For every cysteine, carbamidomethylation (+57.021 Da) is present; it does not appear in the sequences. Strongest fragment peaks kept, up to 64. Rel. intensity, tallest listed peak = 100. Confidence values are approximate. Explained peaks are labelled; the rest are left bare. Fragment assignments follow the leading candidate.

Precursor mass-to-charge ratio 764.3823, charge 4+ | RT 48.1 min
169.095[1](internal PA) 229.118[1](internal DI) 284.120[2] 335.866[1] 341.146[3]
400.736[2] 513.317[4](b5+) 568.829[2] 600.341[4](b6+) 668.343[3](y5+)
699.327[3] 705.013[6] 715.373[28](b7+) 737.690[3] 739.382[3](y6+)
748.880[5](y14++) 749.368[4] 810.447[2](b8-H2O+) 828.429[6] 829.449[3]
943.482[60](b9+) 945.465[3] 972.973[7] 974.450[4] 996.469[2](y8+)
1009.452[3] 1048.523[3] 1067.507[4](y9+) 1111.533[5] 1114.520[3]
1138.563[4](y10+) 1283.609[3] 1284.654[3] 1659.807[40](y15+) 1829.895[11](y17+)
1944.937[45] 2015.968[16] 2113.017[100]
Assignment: RIGSVSDIDPANGIYGSLTAAEQAHQQQK - 90%
Modifications: none; Calculated mass: 3053.5166 Da; Intensity explained: 43%; Bonds covered: 12 of 28; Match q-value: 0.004; From protein: LIM and SH3 domain protein Lasp (Lasp, Q8I7C3); Measured neutral mass: 3053.500 Da; Residues whose order the peaks leave open: R1-V5, I8-D9, P10-N12, G13-I14, G16-T19, E22-Q23, H25-K29

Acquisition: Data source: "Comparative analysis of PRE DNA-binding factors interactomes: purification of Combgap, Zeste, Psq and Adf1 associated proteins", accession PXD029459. Organism: Drosophila melanogaster. Sample conditions: strain: S2 cells; material: nuclear extract; extract: immunoprecipitation eluate. The peptides come from proteins digested with trypsin. Spectra from Orbitrap Fusion Lumos.